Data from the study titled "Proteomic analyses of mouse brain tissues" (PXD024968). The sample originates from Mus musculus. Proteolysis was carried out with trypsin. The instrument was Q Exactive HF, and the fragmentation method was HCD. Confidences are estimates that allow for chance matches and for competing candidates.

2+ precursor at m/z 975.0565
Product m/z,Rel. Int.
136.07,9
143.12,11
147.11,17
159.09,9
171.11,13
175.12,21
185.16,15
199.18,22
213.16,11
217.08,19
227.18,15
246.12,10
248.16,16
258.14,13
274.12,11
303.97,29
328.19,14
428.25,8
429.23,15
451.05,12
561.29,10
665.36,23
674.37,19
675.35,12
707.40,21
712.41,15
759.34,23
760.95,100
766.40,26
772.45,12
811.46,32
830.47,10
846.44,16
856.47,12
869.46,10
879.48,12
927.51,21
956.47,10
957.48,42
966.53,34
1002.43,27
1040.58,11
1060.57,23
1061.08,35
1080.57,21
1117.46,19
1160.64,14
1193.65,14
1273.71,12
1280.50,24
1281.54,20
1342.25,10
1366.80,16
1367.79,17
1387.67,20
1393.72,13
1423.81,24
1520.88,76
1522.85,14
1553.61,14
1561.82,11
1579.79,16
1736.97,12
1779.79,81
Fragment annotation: 147.11 y1 | 248.16 y2 | 674.37 y6 | 830.47 y7 | 1366.80 y12 | 1423.81 y13 | 712.41 y13++ | 1520.88 y14 | 760.95 y14++ | 811.46 y15++ | 1736.97 y16 | 213.16 b2 | 328.19 b3 | 429.23 b4 | 1040.58 y9-NH3 | 185.16 a2 | 966.53 precursor-NH3++
Candidates:
* VLDTPGPVLNLRPTDITK - 99%
Modified residues: none
Molecular formula: C87H149N23O27
Mass error: -0.5 ppm
Organism: Mus musculus
Observed mass: 1948.098 Da
Stretches of unproven order: V1-L2, P7-L11, P13-I16